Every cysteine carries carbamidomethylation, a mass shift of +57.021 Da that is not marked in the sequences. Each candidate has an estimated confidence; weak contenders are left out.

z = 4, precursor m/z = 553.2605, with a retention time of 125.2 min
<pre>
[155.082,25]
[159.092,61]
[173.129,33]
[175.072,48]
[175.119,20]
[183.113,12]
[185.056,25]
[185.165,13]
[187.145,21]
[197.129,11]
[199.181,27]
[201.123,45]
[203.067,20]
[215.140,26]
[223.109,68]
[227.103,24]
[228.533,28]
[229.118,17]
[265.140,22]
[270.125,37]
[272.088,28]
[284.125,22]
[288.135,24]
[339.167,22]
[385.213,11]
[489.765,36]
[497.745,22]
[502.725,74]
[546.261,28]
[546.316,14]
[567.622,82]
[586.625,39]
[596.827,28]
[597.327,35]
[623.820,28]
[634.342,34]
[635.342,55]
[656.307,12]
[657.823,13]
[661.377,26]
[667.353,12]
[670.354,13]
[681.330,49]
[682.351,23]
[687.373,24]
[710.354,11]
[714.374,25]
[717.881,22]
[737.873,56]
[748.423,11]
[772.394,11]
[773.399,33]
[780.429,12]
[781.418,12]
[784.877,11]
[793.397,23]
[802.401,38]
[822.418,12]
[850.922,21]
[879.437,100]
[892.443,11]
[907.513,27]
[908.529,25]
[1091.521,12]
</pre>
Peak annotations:
y15 2+	879.437
y14 3+	567.622
y12 2+	737.873
y11 2+	681.330
a2	175.072
y15 3+	586.625
y13 2+	802.401
b3-H2O	272.088
y10 2+	623.820
y7	907.513
y5	661.377
b2-H2O	185.056
y13-H2O 2+	793.397
internal-GPE	284.125
y14 2+	850.922
b2	203.067
Top candidate: DSSYGPEIDSHDFVLRMNK (firm)
Modifications: none
Calculated monoisotopic mass: 2209.0110 Da
Mass error: +0.9 ppm
Share of listed intensity explained: 35%
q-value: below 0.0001
Precursor neutral mass: 2209.013 Da
Stretches of unproven order: D1-S2, S3-Y4, S10-D12, F13-V14, L15-K19

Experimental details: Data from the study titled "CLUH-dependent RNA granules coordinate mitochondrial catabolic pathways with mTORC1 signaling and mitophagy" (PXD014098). Sampled organism(s): Mus musculus. Conditions of this sample: material: primary hepatocytes; genotype: liver-specific Cluh knockout. The digestion used trypsin. Acquired on Q Exactive with HCD.